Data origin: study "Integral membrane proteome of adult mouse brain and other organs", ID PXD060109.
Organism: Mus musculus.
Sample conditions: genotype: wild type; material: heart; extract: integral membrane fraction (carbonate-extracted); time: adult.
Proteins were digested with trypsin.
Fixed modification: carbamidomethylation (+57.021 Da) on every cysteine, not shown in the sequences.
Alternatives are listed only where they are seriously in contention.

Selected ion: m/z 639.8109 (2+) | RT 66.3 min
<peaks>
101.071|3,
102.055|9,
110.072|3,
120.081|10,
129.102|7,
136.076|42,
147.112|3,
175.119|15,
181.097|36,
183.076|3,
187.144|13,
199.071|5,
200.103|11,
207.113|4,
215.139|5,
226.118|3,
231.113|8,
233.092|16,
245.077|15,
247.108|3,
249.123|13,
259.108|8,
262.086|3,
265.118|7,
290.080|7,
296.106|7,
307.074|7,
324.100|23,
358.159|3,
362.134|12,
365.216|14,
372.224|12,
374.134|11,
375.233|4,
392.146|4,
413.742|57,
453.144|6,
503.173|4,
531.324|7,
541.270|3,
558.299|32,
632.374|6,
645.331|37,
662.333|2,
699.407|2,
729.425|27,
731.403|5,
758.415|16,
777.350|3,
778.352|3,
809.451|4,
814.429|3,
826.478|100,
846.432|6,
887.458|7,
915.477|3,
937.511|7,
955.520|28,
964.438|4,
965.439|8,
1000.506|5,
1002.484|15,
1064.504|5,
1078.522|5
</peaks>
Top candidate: YCEPPTGVSLR
ID confidence: confident, 99%
Modifications: only the fixed ones | Elemental formula: C55H87N15O18S | Calculated monoisotopic mass: 1277.6074 Da | Error: -0.1 ppm | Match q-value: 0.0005 | Protein match: Cytochrome c1, heme protein, mitochondrial (Cyc1, Q9D0M3) | Location: 218-228 | Protein's organism: Mus musculus
Fragment assignments: 102.055 -> immonium E, 136.076 -> immonium Y, 175.119 -> y_1, 262.086 -> internal-CE-CO, 290.080 -> internal-CE, 296.106 -> a_2, 324.100 -> b_2, 365.216 -> y_7^2+, 375.233 -> y_3, 413.742 -> y_8^2+, 453.144 -> b_3, 531.324 -> y_5, 632.374 -> y_6, 729.425 -> y_7, 809.451 -> y_8-NH3, 826.478 -> y_8, 937.511 -> y_9-H2O, 955.520 -> y_9